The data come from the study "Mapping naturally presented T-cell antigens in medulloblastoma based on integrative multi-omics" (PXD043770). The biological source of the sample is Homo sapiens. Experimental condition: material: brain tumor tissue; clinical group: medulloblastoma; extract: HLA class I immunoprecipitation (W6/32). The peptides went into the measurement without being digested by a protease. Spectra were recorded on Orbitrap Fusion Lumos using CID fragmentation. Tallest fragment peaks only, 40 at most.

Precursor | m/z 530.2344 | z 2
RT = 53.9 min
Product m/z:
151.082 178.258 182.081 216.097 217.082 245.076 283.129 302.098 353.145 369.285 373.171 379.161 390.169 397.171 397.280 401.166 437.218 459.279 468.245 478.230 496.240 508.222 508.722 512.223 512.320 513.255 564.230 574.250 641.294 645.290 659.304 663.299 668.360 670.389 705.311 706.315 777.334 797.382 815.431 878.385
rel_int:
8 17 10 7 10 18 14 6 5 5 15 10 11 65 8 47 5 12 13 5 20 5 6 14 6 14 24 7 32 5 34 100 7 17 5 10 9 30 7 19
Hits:
- DEGVYVNTY, 0.99
Elemental formula: C47H66N10O18
Precursor mass error: -1.3 ppm
Backbone bonds with an ion: 7 of 8
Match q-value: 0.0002
Observed mass: 1058.454 Da
Peak identities: {"y1": 182.081, "int NT": 216.097, "a2": 217.082, "b2": 245.076, "y2": 283.129, "b3": 302.098, "a4": 373.171, "y3-18": 379.161, "y3": 397.171, "b4": 401.166, "y4-18": 478.230, "y4": 496.240, "b5": 564.230, "y5-18": 641.294, "b6-18": 645.290, "y5": 659.304, "b6": 663.299, "b7": 777.334, "y7-18": 797.382, "b8": 878.385}